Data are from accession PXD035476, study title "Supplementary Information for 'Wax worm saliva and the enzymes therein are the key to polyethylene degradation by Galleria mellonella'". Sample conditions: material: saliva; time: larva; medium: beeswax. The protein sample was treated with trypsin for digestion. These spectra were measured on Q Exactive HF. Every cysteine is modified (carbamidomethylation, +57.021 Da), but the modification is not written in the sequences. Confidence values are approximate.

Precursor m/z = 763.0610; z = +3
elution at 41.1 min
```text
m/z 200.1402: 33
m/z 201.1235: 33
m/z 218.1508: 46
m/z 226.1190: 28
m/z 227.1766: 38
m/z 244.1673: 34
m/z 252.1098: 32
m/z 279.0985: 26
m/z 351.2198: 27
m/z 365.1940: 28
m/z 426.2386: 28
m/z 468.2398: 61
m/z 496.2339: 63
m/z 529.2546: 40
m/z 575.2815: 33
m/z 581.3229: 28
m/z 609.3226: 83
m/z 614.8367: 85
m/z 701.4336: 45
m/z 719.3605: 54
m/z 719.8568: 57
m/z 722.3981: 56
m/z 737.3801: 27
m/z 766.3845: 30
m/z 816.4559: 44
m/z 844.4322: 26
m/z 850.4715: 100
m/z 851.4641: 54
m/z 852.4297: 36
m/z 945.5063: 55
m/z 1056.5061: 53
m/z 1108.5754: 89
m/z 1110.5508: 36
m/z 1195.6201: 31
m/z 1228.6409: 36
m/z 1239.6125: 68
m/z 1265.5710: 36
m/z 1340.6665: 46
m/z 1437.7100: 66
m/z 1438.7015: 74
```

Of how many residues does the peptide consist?
Residues: 19.

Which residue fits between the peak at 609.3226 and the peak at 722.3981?
Observed 113.0755, residue mass 113.0841, matched to leucine or isoleucine (L/I).

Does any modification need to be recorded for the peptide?
Negative.

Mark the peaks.
218.1508 = y2 | 701.4336 = y6 | 351.2198 = y6++ | 816.4559 = y7 | 945.5063 = y8 | 1108.5754 = y9 | 1239.6125 = y10 | 1340.6665 = y11 | 1437.7100 = y12 | 719.3605 = y12++ | 496.2339 = b4 | 609.3226 = b5 | 722.3981 = b6 | 850.4715 = b7 | 200.1402 = y2-H2O | 201.1235 = y2-NH3 | 468.2398 = a4 | 581.3229 = a5 | 226.1190 = int QP | 227.1766 = int IL | 252.1098 = int NH | 365.1940 = int NHI | 719.8568 = y12++ isotope | 1438.7015 = y12 isotope

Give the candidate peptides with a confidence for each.
LMNHILQPTMYEDVREVAK, 99%